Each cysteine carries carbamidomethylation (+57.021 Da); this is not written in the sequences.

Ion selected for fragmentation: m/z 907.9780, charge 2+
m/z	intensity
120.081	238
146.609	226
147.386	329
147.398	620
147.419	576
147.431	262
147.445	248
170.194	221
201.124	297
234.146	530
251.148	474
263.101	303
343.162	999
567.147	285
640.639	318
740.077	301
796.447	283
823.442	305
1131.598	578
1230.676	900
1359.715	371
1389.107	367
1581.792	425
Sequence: DLNLEVGEDRLVLDSK
Match confidence: probable, 90%
Mods: none
Calculated monoisotopic mass: 1813.9422 Da
Mass error: -0.4 ppm
Bond coverage: 5 of 15
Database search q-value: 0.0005
Protein: PIH1 domain-containing protein 1 (LOC113497228, A0A7E5VVW0)
Residues: 249-264
Precursor neutral mass: 1813.941 Da
Order not fixed by the main ion series: D1-N3, G7-D14, S15-K16
Annotated peaks:
234.146	y2
1131.598	y10
1230.676	y11
1359.715	y12
343.162	b3
1581.792	b14
201.124	a2

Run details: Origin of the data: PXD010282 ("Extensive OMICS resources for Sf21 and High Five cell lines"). Species in the dataset: Spodoptera frugiperda and Trichoplusia ni. The sample: strain: High Five; material: cells; extract: tryptic peptides, high pH reversed-phase prefractionated; method: MaxQuant Andromeda peak list, HCD FTMS. The digestion used trypsin. Processing: isotope clusters collapsed and converted to charge 1; other peaks left as measured.